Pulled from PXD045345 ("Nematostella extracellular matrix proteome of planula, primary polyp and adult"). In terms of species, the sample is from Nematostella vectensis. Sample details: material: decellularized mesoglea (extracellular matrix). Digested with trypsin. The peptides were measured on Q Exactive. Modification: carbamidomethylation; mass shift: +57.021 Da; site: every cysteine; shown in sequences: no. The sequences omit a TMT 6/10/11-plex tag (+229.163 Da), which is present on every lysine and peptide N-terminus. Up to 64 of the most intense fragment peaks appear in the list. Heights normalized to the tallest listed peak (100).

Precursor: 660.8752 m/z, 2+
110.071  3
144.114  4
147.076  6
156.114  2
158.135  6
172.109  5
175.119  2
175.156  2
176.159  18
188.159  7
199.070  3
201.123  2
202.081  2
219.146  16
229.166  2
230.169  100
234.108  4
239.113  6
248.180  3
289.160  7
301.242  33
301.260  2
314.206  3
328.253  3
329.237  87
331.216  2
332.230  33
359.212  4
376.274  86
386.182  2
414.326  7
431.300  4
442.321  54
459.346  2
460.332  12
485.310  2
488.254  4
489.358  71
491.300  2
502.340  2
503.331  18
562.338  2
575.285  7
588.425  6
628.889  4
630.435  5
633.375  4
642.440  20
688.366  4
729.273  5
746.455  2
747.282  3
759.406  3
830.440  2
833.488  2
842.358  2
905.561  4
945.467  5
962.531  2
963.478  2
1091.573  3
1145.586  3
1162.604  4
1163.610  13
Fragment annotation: y1 +K (376.27), y2 +D (491.30), y3 +A (562.34), y4 +A (633.38), y5 +I (746.46), y6 +S (833.49), y7 +E (962.53), b1 +E (359.21), b2 +E (488.25), b3 +S (575.29), b4 +I (688.37), b5 +A (759.41), b6 +A (830.44), b7 +D (945.47), a1 (331.22), cleaved tag (230.17)
Sequences that fit:
* EESIAADK (confident, 99%)
PTMs: only the fixed ones; Precursor error: +1.5 ppm; Cleavages seen: 7 of 7; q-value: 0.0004; From protein: UBR-type domain-containing protein (NEMVEDRAFT_v1g164322, A7RYW6); Position in protein: 1743-1750; Species: Nematostella vectensis; Precursor neutral mass: 1319.736 Da; Stretches of unproven order: none